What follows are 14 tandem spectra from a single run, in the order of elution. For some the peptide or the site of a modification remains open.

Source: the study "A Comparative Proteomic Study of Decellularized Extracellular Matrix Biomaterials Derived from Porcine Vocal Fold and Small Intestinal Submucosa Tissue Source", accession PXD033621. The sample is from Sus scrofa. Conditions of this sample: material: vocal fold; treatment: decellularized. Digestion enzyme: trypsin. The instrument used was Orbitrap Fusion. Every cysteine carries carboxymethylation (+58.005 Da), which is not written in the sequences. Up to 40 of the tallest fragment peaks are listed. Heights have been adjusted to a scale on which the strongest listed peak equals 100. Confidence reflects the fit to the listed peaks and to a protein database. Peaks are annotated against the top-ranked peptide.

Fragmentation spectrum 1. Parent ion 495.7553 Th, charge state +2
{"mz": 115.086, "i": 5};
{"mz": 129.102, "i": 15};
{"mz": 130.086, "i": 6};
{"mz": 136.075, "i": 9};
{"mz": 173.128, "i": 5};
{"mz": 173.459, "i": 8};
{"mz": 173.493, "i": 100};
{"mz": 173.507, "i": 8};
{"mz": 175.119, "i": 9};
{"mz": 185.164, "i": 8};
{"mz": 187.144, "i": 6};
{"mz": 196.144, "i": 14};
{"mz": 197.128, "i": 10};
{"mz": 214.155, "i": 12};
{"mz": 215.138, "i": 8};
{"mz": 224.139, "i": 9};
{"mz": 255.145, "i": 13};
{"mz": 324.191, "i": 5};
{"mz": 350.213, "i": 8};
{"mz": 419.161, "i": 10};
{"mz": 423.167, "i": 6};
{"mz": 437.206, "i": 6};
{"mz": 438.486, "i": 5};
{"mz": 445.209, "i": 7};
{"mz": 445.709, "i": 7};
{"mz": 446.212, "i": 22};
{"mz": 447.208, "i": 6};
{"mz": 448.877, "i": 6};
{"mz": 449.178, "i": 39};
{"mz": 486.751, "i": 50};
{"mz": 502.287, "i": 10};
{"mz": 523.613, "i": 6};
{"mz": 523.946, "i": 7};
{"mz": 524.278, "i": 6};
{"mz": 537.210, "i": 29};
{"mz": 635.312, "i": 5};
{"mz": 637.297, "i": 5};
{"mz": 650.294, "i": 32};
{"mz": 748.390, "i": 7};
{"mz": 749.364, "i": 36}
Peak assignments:
486.751,prec-H2O²⁺
749.364,y6
650.294,y5
537.210,y4
214.155,a2
224.139,b2-H2O
175.119,y1
423.167,y3
324.191,b3-NH3
Possible peptides:
1. QIVLNCSR, probability 99%
Cleavages seen: 5 of 7

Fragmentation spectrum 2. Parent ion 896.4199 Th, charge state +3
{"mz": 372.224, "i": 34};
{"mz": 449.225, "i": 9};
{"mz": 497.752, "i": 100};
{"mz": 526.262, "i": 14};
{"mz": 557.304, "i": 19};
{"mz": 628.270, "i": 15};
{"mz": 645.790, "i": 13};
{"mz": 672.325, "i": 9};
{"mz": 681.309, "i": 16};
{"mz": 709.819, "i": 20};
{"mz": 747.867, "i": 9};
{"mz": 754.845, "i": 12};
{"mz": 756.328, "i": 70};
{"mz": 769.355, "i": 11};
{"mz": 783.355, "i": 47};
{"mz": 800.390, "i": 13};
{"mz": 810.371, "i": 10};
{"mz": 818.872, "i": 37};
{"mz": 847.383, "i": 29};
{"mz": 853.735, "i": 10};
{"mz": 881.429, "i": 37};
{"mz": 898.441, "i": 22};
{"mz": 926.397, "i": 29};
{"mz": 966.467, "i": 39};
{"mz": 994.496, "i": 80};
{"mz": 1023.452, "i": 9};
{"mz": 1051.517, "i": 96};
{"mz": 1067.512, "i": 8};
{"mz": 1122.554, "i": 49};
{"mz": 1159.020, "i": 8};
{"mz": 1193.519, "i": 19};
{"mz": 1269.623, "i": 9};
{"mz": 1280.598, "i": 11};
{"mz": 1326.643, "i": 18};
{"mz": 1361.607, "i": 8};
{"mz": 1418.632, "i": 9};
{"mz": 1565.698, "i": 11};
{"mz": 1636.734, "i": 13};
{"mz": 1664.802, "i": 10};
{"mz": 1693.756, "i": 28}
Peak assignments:
1051.517,y8
1122.554,y9
526.262,y8²⁺
1636.734,b15
1565.698,b14
672.325,y5
449.225,y7-NH3²⁺
Possible peptides:
1. DVMVGLMYPPPSYDAHELWHAMK, probability 60%
2. another sequence or form, probability 40%

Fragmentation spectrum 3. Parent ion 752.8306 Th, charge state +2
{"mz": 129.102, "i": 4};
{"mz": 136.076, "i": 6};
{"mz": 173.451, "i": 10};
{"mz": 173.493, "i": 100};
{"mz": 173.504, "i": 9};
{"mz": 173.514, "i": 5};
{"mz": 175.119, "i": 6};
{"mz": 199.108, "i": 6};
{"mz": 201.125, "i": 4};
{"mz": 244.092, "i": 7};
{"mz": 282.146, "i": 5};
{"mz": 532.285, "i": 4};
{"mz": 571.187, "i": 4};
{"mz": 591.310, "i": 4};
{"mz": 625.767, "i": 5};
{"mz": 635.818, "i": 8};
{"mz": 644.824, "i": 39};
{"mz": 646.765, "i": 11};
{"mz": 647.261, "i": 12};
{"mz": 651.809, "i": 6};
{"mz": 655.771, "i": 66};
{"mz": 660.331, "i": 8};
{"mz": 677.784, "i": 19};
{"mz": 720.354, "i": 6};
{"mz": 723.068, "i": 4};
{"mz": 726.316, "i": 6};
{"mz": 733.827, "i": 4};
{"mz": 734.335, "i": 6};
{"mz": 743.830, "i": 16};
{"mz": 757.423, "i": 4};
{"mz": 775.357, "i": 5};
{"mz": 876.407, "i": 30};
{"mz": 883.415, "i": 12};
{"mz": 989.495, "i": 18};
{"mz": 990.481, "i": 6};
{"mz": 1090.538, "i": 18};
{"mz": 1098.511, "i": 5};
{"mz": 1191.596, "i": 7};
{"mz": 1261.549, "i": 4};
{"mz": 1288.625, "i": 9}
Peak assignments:
743.830,prec-H2O²⁺
883.415,y7
244.092,b2
175.119,y1
720.354,y6
136.076,imm(Y)
1098.511,y9
591.310,y5
Possible peptides:
1. QDYSQYEESISR, probability 90%
Cleavages seen: 6 of 11
Looks chimeric with: TDPTTLTDEEINR [z=2] - y5 660.331, y6 775.357, y7 876.407, y8 989.495, y9 1090.538

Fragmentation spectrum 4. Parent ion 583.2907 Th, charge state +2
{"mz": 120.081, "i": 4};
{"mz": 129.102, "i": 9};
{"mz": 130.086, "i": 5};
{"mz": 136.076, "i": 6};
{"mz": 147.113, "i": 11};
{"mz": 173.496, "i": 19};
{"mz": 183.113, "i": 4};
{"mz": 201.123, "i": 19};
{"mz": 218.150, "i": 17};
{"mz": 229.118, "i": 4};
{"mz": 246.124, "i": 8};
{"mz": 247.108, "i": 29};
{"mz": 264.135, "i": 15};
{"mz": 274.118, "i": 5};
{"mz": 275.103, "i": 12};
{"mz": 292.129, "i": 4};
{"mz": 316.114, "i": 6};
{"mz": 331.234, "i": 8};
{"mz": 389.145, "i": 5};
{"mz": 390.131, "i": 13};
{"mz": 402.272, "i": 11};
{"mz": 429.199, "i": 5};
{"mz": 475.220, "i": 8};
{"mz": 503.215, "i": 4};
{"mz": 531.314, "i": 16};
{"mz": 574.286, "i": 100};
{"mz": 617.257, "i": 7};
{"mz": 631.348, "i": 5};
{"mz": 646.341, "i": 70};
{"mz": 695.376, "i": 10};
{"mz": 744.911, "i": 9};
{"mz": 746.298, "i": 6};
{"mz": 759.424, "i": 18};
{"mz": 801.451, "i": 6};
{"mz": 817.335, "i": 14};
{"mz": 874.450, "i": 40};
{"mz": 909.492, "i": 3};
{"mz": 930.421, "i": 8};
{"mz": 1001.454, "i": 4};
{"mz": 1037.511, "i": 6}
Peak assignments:
574.286,prec-H2O²⁺
646.341,y6
874.450,y8
201.123,y2-NH3
759.424,y7
218.150,y2
531.314,y5
264.135,a2
817.335,b7-H2O
390.131,b3-NH3
275.103,b2-NH3
147.113,y1
402.272,y4
129.102,y1-H2O
331.234,y3
930.421,b8-H2O
617.257,b5-H2O
136.076,imm(Y)
316.114,DEA internal
1037.511,y9
746.298,b6-H2O
274.118,b2-H2O
130.086,y1-NH3
429.199,IDEA internal
389.145,b3-H2O
503.215,b4-NH3
1001.454,b9-H2O
292.129,b2
229.118,DI internal
Possible peptides:
1. QYDIDEALAK, probability 99%
Cleavages seen: 9 of 9

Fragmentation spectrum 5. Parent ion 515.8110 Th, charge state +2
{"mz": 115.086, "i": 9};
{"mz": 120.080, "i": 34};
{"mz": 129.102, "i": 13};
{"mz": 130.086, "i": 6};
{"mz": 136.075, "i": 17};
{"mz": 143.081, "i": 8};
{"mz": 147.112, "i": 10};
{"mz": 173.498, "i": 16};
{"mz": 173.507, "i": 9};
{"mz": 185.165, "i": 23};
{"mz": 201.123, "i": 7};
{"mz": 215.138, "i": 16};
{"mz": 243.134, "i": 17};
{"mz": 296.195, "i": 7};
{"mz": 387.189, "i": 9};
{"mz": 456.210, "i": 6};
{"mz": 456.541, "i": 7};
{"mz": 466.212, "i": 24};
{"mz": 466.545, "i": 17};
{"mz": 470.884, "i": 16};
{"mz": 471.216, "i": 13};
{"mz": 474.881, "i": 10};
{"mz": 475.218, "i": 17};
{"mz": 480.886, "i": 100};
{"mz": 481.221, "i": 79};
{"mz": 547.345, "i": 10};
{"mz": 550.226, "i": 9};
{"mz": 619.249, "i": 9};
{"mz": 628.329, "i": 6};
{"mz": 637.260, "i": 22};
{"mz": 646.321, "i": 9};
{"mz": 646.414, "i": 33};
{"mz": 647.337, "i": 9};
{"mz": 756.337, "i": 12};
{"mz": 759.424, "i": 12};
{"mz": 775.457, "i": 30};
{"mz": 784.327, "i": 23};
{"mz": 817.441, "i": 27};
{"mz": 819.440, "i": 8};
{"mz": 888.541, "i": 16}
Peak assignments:
646.414,y6
775.457,y7
888.541,y8
129.102,y1-H2O
547.345,y5
147.112,y1
115.086,a2
143.081,b2
130.086,y1-NH3
Possible peptides:
1. AALEVSSIIK, probability 99%
Cleavages seen: 5 of 9
Looks chimeric with: DRYDSFIELQEK [z=3] - b4 550.226, b5 637.260, y6 759.424, b6 784.327

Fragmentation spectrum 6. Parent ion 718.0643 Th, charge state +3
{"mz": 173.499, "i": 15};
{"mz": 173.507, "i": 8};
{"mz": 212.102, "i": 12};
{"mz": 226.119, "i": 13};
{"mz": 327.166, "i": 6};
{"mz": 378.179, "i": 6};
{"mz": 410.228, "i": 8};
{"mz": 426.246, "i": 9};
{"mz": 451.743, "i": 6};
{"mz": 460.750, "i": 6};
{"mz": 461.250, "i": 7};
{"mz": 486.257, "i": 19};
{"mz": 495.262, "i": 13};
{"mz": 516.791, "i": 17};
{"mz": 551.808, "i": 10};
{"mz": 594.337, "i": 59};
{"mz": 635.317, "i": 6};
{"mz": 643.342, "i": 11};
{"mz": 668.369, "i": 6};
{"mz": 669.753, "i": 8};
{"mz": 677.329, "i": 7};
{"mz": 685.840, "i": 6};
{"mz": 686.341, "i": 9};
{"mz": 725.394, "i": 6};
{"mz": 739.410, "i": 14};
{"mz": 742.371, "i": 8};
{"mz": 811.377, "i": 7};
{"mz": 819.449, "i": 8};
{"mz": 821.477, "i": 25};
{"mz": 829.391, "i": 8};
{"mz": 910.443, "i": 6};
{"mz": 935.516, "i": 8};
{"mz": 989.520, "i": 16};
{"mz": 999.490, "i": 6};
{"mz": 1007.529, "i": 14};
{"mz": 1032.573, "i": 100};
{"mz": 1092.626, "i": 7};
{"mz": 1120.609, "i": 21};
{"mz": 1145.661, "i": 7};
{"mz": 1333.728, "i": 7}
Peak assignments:
1032.573,y9
594.337,b6
821.477,y7
1120.609,b11
516.791,y9²⁺
989.520,b10-H2O
1007.529,b10
495.262,b10-H2O²⁺
226.119,PQ internal
212.102,PN internal
551.808,b11-H2O²⁺
426.246,b4
819.449,b8
935.516,y8
410.228,b8²⁺
1333.728,y12
461.250,b9²⁺+i
1145.661,y10
327.166,PQT internal
460.750,b9²⁺
451.743,b9-H2O²⁺
Possible peptides:
1. RTPAPAPQTSLPNPVTYLTK, probability 90%
Cleavages seen: 8 of 19

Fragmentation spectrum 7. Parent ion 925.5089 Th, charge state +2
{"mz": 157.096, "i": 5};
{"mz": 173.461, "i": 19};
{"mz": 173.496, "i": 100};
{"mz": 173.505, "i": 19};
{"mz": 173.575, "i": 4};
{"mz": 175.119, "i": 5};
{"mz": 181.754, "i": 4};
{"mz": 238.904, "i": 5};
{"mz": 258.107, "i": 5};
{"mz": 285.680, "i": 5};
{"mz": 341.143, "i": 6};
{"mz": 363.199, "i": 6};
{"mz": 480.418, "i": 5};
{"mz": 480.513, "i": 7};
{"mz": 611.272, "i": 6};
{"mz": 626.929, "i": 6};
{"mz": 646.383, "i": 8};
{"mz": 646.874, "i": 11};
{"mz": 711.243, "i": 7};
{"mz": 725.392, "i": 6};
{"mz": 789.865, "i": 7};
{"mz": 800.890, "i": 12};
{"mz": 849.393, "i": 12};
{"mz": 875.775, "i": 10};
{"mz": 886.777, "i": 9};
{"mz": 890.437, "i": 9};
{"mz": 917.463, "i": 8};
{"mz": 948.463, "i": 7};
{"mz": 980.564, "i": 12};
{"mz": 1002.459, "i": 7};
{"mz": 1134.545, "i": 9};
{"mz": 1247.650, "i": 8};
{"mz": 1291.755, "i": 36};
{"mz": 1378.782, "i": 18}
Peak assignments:
1291.755,y12
1378.782,y13
980.564,y9
646.383,y12²⁺
341.143,b3-H2O
258.107,b2
175.119,y1
Possible peptides:
1. EQTLSPTIISGLHNIAR, probability 90%
Cleavages seen: 5 of 16

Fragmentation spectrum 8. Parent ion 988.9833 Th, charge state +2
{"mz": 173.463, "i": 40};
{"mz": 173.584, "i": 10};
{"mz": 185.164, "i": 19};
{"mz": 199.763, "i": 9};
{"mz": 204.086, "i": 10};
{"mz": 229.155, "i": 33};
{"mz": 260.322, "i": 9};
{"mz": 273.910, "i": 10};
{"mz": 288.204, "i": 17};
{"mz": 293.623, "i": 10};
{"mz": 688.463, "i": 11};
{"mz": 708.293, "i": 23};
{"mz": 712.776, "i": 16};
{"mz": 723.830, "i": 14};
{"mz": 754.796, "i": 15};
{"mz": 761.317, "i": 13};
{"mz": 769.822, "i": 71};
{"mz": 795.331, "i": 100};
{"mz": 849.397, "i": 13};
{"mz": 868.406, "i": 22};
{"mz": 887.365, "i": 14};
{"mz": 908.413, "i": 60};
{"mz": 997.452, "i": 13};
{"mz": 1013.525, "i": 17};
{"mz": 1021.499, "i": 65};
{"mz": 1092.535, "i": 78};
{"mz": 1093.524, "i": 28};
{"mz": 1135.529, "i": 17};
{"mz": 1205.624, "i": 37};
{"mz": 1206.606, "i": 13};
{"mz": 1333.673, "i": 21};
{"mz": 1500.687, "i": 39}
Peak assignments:
795.331,y7
1092.535,y10
1021.499,y9
908.413,y8
1205.624,y11
708.293,y6
868.406,b9-NH3
1333.673,y12
288.204,y2
Possible peptides:
1. GSLGAEEQLALISGCSDLR, probability 90%
Cleavages seen: 8 of 18

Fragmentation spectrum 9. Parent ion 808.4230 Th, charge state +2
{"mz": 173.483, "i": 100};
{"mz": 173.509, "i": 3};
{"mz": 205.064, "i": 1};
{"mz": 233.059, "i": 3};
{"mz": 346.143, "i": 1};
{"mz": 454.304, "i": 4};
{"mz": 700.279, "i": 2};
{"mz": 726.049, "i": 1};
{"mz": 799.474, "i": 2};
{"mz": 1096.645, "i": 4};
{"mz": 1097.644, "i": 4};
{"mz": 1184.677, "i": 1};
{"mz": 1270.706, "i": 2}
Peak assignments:
1097.644,y10+i
1096.645,y10
454.304,y4
233.059,b2
799.474,y7
1270.706,y12
346.143,b3
205.064,a2
Possible peptides:
1. CALSSPSLPFTPPIK, probability 90%
Cleavages seen: 5 of 14

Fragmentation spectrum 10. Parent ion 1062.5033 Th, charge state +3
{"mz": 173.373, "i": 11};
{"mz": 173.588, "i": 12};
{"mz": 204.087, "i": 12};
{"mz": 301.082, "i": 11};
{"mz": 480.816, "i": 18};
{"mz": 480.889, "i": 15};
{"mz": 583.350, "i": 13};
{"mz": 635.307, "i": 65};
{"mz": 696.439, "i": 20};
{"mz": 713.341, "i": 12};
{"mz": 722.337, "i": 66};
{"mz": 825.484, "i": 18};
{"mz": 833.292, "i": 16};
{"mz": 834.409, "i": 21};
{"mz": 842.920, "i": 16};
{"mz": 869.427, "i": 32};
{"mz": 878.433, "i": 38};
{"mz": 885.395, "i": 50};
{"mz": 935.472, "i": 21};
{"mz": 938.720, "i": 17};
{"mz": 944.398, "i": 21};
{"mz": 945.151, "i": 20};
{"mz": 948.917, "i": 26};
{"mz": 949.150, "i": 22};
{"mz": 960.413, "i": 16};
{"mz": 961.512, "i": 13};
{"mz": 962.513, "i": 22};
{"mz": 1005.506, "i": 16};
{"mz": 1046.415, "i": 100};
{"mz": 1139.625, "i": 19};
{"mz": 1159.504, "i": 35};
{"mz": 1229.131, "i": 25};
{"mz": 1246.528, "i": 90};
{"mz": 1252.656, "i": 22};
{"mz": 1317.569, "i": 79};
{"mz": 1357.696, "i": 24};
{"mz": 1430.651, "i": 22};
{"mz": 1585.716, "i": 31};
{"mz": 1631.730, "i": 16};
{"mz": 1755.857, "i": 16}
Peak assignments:
1046.415,y8
1246.528,y10
1317.569,y11
722.337,y6
635.307,y5
885.395,y7
878.433,b16²⁺
1159.504,y9
869.427,b16-H2O²⁺
1252.656,b11
1430.651,y12
834.409,b15-NH3²⁺
696.439,b6
825.484,b7
1005.506,b19-NH3²⁺
842.920,b15²⁺
1755.857,b16
583.350,b5
Possible peptides:
1. IRVDVLENQANDTSEALASLCYSPDFEK, probability 90%
Cleavages seen: 13 of 27

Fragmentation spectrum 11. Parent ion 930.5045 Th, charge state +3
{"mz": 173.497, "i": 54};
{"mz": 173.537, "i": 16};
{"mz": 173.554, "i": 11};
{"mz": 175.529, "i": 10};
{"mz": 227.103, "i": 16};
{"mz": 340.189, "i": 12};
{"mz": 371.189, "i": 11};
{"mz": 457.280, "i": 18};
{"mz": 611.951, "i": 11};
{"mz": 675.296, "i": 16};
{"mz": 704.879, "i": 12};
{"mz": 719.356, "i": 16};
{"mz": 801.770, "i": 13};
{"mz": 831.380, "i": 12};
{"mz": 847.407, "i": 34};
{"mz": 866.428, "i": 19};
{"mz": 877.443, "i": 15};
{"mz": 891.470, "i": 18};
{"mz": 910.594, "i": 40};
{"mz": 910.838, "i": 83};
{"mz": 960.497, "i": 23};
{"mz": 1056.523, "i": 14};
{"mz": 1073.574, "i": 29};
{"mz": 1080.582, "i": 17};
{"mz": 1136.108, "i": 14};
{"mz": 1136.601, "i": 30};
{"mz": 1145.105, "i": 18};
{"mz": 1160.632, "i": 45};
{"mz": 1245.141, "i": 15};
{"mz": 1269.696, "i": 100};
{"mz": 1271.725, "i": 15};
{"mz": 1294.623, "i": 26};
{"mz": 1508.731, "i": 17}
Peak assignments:
1269.696,y11
847.407,y7
1136.601,y20-NH3²⁺+i
1073.574,y9
960.497,y8
1080.582,y19²⁺
719.356,y6
1136.108,y20-NH3²⁺
371.189,b4-H2O
Possible peptides:
1. ISTSLQSQSPQHLLPVLIQAAQLCR, probability 90%
Cleavages seen: 6 of 24

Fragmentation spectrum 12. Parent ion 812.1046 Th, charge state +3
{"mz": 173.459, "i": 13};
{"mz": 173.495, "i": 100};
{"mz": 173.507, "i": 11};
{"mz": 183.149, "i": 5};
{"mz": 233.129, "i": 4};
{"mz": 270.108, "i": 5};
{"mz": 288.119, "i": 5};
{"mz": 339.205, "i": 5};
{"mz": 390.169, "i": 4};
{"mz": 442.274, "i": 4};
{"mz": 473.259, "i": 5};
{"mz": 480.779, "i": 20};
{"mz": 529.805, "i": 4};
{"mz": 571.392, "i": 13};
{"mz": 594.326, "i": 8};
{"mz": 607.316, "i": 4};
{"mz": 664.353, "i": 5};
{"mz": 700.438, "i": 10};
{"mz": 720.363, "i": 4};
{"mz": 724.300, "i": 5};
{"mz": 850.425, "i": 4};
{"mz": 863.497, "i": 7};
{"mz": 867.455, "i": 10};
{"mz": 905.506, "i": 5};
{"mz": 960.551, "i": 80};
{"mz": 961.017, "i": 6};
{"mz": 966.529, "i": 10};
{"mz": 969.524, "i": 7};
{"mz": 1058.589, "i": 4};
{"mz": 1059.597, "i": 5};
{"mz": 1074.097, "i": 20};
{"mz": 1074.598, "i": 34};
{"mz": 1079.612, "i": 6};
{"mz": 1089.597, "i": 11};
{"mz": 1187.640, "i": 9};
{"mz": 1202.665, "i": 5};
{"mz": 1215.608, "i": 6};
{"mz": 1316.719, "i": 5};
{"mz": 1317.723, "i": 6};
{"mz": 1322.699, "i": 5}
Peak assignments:
960.551,y8
1074.598,y18²⁺+i
480.779,y8²⁺
1074.097,y18²⁺
571.392,y5
1089.597,y9
700.438,y6
863.497,y7
1317.723,y11+i
1215.608,b11-NH3
1316.719,y11
339.205,PLQ internal
270.108,b3-H2O
664.353,b12-H2O²⁺
288.119,b3
850.425,b8-H2O
390.169,EPY internal
Possible peptides:
1. EGTPLQLEHLNLEPYEGLLLR, probability 90%
Cleavages seen: 7 of 20

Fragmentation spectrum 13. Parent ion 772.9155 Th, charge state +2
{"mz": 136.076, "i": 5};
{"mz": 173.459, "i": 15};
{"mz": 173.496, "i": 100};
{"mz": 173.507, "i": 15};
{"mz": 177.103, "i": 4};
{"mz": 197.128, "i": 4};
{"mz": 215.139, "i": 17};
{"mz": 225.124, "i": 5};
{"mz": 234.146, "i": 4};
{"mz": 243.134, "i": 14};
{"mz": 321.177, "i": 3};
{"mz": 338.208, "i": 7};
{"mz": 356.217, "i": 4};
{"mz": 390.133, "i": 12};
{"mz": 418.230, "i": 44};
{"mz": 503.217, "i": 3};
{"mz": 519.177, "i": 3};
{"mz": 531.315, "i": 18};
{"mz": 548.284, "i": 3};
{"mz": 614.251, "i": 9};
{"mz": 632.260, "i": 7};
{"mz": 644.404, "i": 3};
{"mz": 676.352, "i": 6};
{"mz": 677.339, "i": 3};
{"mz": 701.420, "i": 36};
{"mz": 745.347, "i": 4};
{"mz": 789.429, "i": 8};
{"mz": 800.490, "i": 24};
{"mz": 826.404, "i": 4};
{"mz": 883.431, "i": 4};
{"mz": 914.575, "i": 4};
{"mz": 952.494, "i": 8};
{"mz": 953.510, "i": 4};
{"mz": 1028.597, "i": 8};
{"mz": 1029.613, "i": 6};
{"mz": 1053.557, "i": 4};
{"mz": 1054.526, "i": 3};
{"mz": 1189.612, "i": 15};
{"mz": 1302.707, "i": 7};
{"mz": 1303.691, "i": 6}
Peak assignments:
418.230,y4
701.420,y7
800.490,y8
531.315,y5
215.139,a2
1189.612,y11
243.134,b2
390.133,LCD internal
614.251,b5-H2O
1028.597,y10
1302.707,y12
338.208,b3-H2O
632.260,b5
225.124,b2-H2O
883.431,b8-H2O
356.217,b3
234.146,y2
745.347,b6
826.404,b7-H2O
503.217,LLCD internal
644.404,y6
321.177,y3
Possible peptides:
1. ELLCDLVGILPSSK, probability 99%
Cleavages seen: 11 of 13

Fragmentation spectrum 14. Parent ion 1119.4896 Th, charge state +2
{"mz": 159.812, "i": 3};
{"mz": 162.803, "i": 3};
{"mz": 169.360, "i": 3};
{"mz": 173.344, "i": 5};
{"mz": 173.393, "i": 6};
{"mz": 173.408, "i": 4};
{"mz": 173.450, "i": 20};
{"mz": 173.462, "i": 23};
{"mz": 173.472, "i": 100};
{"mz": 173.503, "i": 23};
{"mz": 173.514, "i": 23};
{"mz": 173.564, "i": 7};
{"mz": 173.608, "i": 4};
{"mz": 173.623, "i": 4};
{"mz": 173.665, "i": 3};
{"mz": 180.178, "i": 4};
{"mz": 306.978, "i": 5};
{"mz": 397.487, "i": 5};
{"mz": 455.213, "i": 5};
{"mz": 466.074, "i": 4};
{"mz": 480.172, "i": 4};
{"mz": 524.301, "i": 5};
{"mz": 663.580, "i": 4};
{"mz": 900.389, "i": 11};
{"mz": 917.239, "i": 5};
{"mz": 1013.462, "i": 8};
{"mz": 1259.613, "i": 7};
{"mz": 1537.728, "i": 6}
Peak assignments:
900.389,y8
1013.462,y9
1259.613,y11
1537.728,y13
Possible peptides:
1. EACPELDYFVIFSSVSCGR, probability 60%
2. another sequence or form, probability 40%